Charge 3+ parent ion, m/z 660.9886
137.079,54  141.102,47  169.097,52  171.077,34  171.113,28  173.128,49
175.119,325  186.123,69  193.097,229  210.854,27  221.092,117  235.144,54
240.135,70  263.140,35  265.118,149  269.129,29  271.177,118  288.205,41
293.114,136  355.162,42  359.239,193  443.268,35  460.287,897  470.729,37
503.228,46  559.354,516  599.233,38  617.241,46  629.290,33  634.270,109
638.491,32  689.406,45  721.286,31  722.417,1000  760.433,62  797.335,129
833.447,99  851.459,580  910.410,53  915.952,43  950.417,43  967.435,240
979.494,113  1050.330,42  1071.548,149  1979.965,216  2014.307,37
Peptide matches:
1) [Carbamidomethyl]-MDAKMYLGYEYVTAIR [45%]
2) MDAK[Carbamidomethyl]MYLGYEYVTAIR [15%]
3) MD[Carbamidomethyl]AKMYLGYEYVTAIR [10%]
The doubt is over which residue is modified.
Fragment assignments under the best match:
137.079,54 [none]  141.102,47 [none]  169.097,52 [none]  171.077,34 [none]  171.113,28 [internal-LG]  173.128,49 [none]
175.119,325 [y1]  186.123,69 [none]  193.097,229 [internal-GY-CO]  210.854,27 [none]  221.092,117 [internal-GY]  235.144,54 [internal-YV-CO]
240.135,70 [none]  263.140,35 [internal-YV]  265.118,149 [internal-YE-CO]  269.129,29 [none]  271.177,118 [y2-NH3]  288.205,41 [y2]
293.114,136 [internal-YE]  355.162,42 [none]  359.239,193 [y3]  443.268,35 [y4-NH3]  460.287,897 [y4]  470.729,37 [none]
503.228,46 [b4]  559.354,516 [y5]  599.233,38 [none]  617.241,46 [b5-NH3]  629.290,33 [none]  634.270,109 [b5]
638.491,32 [none]  689.406,45 [none]  721.286,31 [none]  722.417,1000 [y6]  760.433,62 [none]  797.335,129 [b6]
833.447,99 [y7-H2O]  851.459,580 [y7]  910.410,53 [b7]  915.952,43 [none]  950.417,43 [b8-NH3]  967.435,240 [b8]
979.494,113 [none]  1050.330,42 [none]  1071.548,149 [y9]  1979.965,216 [none]  2014.307,37 [none]

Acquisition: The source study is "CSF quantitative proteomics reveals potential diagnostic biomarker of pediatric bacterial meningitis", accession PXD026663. The sample was obtained from Homo sapiens. Protease: trypsin. MS used: Q Exactive. The software merged each recognised isotope cluster into one peak at charge 1.